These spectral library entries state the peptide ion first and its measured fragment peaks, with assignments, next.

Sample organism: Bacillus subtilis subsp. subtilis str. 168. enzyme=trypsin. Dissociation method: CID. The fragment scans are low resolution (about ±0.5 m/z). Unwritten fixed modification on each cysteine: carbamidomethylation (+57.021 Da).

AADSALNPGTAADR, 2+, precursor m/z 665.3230
215.1 4
249.1 6
269.0 4
277.0 13
287.2 3
361.2 4 y3
362.2 4
391.3 3
398.3 5 b5-H2O
416.2 19 b5
432.2 6 y4
434.1 32
442.3 4
443.3 5
458.3 3
467.2 5
484.2 13 y10-H2O 2+
491.2 6
501.2 4
504.3 3
505.3 7
511.2 7 b6-H2O
518.4 4
519.3 4
527.3 4
528.4 4
529.3 16 b6
532.3 3
533.3 4 y5
557.2 5
559.4 3
585.4 4
586.4 4
590.3 5 y6
591.5 5
603.3 4
604.4 4
606.5 6
607.5 6
608.4 7
612.5 4
619.4 5
620.7 4
621.4 73
625.3 9 b7-H2O
626.3 17 b7-NH3
629.4 6
630.3 13
631.3 5
636.2 6
638.7 5
643.2 40 b7
646.7 6
647.4 54
648.3 48
656.4 29 precursor-H2O 2+
687.4 100 y7
801.4 47 y8
847.5 4
898.3 6
911.8 5
914.5 27 y9
985.6 4 y10
1044.6 5
Conf.: firm

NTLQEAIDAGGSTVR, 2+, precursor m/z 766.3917
329.1 8 b3
375.3 16 y3
462.3 14 y4
483.4 7
511.3 6
519.3 18 y5
550.3 11
552.3 8
576.3 66 y6
580.4 7
586.3 14 b5
593.4 7 y12-H2O 2+
617.7 6
630.1 7
635.3 7
639.4 9 b6-H2O
640.4 11 b6-NH3
647.4 67 y7
649.5 20
653.4 7
657.2 26 b6
658.9 21 y13 2+
667.3 14
701.1 7
720.4 7
722.4 13
725.4 8
730.5 15
731.4 13
735.5 13
736.4 8
738.5 12
744.1 22
745.1 22
748.4 100
749.4 25
751.9 13
752.6 17
753.4 17 b7-NH3
756.8 25
757.5 43 precursor-H2O 2+
758.5 6
875.5 56 y9
885.4 13 b8
922.6 9
932.6 9
938.6 7 b9-H2O
939.5 16 b9-NH3
946.5 42 y10
956.6 22 b9
1013.5 10 b10
1017.5 8
1057.6 7 y11-H2O
1068.5 8
1069.7 6
1070.7 9 b11
1075.6 54 y11
1130.7 7
1157.6 29 b12
1158.6 13 b12 isotope
1185.7 6 y12-H2O
1203.8 30 y12
1316.9 7 y13
1357.7 6 b14
Conf.: firm

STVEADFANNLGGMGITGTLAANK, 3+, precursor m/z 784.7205
403.3 14 y4
445.0 9 y9 2+
603.3 9 b6
612.3 11
617.4 10 y6
633.2 11
634.0 18
638.6 9
652.8 12 y14 2+
660.7 9
667.5 15
674.5 54 y7
675.5 23 y7 isotope
677.9 28
683.2 37
691.6 15
716.3 9
719.3 10
720.3 10
724.3 12
732.9 33 b15 2+
749.5 16
750.5 14
757.5 18 y8-H2O or y16-H2O 2+
758.6 15
762.6 15
763.8 9
766.6 31 y16 2+
767.5 20
772.6 17
773.5 20
775.5 100 y8
776.6 22 y8 isotope
840.2 30 b17 2+
859.8 11
875.8 16 y18 2+
887.3 10
888.5 13 y9
889.6 14
919.3 10 b19 2+
924.5 18
927.8 11
933.4 24 y19 2+
945.6 39 y10
946.8 12 y10 isotope
950.6 18
960.0 13
960.7 10
966.7 12 b20-H2O 2+
968.6 11 y20 2+
975.8 13 b20 2+
977.3 10
978.4 11
988.7 15
1011.4 13 b21 2+
1033.7 11
1046.8 13 b22 2+
1062.7 10
1076.7 14 y11
1162.6 11 b11
1265.7 18
1266.6 12
1276.8 16 b13
1464.7 13 b15
Conf.: firm